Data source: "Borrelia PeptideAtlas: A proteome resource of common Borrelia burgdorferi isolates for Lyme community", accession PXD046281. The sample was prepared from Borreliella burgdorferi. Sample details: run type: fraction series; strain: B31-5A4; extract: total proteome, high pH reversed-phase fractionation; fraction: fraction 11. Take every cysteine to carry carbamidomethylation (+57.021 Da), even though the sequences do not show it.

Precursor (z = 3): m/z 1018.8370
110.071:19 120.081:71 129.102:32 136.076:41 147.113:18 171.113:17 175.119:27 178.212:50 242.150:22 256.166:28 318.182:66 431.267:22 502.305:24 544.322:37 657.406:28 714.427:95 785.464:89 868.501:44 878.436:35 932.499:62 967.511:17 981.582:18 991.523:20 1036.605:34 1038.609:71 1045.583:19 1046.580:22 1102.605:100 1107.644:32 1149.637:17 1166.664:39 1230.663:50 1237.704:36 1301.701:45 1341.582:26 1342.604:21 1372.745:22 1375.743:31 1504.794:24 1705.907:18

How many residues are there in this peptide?
It contains 31 residues.

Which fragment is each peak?
120.08 F immonium, 136.08 Y immonium, 171.11 b2+, 175.12 y1+, 242.15 int(IAG), 256.17 int(AAL), 318.18 b3+, 431.27 b4+, 502.31 b5+, 544.32 y5+, 657.41 y6+, 714.43 y7+, 785.46 y8+, 868.50 y9-CH4SO+, 932.50 y9+, 981.58 y10-CH4SO+, 1038.61 y11-CH4SO+, 1045.58 y10+, 1046.58 y10+ 13C, 1102.61 y11+, 1166.66 y12-CH4SO+, 1230.66 y12+, 1237.70 y13-CH4SO+, 1301.70 y13+, 1372.75 y14+

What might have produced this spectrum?
GLFIAGQTNGSSGYEEAAAQGLM[+15.9949]AGINAALR, confident, 99%

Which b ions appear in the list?
b2, b3, b4 and b5.

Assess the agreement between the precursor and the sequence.
We calculate m/z 1018.8365, so the error is +0.5 ppm.

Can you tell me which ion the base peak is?
The ion y11+ gives the peak at m/z 1102.605; it corresponds to the last 11 residues (GLMAGINAALR), charge 1+.